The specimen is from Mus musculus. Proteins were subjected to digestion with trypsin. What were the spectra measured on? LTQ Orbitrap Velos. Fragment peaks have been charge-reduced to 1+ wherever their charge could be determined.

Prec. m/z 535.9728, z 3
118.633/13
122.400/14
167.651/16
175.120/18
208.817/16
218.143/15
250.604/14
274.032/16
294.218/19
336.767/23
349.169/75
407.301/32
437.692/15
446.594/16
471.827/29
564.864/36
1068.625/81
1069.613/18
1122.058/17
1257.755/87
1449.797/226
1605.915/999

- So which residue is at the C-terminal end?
  Arginine [R].

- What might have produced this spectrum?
  #1 [+229.1629]-K[+229.1629]LLEGEEC[+71.0371]R - 0.99

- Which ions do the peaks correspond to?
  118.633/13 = ?
122.400/14 = ?
167.651/16 = ?
175.120/18 = y1
208.817/16 = ?
218.143/15 = ?
250.604/14 = ?
274.032/16 = ?
294.218/19 = b1++
336.767/23 = ?
349.169/75 = y2
407.301/32 = b3++
437.692/15 = ?
446.594/16 = ?
471.827/29 = b4++
564.864/36 = b6++
1068.625/81 = ?
1069.613/18 = ?
1122.058/17 = ?
1257.755/87 = b7
1449.797/226 = ?
1605.915/999 = prec

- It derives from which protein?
  Keratin, type II cytoskeletal 73 (Krt73, Q6NXH9), residues 435 to 443; number of other genes with the same peptide: 13.

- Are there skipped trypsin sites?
  The sequence shows 1: after K1.